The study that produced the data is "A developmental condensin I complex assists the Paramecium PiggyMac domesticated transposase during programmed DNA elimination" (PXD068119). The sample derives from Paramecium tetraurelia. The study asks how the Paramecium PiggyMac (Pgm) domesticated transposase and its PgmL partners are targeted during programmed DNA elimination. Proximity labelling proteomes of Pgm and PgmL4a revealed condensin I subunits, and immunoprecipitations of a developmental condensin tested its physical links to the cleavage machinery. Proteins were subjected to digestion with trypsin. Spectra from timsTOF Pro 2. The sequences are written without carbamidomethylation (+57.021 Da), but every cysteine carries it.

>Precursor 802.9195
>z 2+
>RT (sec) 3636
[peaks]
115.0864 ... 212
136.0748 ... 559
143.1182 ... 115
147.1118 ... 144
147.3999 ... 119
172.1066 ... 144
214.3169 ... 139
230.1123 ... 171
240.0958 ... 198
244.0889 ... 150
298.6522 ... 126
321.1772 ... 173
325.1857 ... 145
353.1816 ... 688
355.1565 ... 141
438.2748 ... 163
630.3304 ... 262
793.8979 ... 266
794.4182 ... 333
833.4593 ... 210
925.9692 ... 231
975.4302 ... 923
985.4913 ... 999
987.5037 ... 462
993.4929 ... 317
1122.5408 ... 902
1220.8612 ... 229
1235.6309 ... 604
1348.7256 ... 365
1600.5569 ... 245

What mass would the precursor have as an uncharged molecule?
With 1.00728 as the proton mass, (m/z − 1.00728) × 2 = 1603.824 Da.

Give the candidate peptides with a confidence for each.
QQLIECVQTALSSK, probability 99%

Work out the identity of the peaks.
147.1118 = y1, 230.1123 = int. QT, 240.0958 = b2-NH3, 321.1772 = y3, 353.1816 = b3-NH3, 794.4182 = p-NH3++, 833.4593 = y8, 993.4929 = y9, 1122.5408 = y10, 1235.6309 = y11, 1348.7256 = y12